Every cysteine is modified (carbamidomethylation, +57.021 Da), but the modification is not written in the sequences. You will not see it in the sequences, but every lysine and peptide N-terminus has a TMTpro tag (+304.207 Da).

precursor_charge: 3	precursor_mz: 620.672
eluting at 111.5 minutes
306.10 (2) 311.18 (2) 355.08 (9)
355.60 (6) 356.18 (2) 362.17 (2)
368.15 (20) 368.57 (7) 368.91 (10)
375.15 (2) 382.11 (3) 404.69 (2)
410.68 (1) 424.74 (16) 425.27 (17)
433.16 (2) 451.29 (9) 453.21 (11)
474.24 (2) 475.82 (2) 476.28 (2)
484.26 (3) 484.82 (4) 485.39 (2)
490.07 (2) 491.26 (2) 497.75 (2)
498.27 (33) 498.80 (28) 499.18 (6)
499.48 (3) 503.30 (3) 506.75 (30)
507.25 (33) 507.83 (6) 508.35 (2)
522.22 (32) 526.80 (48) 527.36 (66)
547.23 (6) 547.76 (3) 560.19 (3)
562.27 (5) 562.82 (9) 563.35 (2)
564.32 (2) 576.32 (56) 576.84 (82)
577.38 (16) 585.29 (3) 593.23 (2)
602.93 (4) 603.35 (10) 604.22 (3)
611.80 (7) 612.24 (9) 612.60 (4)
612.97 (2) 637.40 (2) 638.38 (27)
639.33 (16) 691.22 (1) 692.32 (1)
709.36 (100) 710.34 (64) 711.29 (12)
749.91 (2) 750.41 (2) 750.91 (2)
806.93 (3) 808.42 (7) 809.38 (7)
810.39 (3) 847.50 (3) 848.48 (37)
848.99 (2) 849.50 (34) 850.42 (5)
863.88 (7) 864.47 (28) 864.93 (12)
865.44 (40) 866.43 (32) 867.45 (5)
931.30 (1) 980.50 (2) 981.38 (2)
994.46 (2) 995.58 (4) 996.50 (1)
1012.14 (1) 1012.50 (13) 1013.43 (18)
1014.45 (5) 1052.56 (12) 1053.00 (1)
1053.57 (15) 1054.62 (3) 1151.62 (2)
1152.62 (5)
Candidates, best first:
#1 WFPLFGVPLHLDD, 99%
PTMs: only the fixed ones
Formula: C86[13C]7H131N17[15N]2O21
Explained intensity: 38%
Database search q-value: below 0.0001
From protein: RNA polymerase sigma-70 factor (KY5_5026c, A0A291QEY7)
Taxon: Streptomyces formicae
Measured neutral mass: 1858.994 Da
Residues whose order the peaks leave open: W1-F2, L9-H10, L11-D12
Matched peaks: 362.17: y3 | 612.24: y5 | 709.36: y6 | 355.08: y6++ | 808.42: y7 | 404.69: y7++ | 865.44: y8 | 1012.50: y9 | 507.25: y9++ | 611.80: y11++ | 638.38: b2 | 368.15: b3++ | 848.48: b4 | 995.58: b5 | 1052.56: b6 | 526.80: b6++ | 1151.62: b7 | 576.32: b7++ | 749.91: b10++ | 864.47: b12++ | 996.50: b5 M+1

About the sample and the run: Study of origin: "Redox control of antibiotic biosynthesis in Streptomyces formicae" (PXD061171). Organism(s): Streptomyces formicae. Sample conditions: material: whole-cell biomass; medium: SFM agar; time: 5 days growth. The sample was digested using trypsin. Fragmentation was carried out by CID, with Orbitrap Eclipse as the instrument. Fragments were measured at unit resolution, so match them within 0.5 m/z.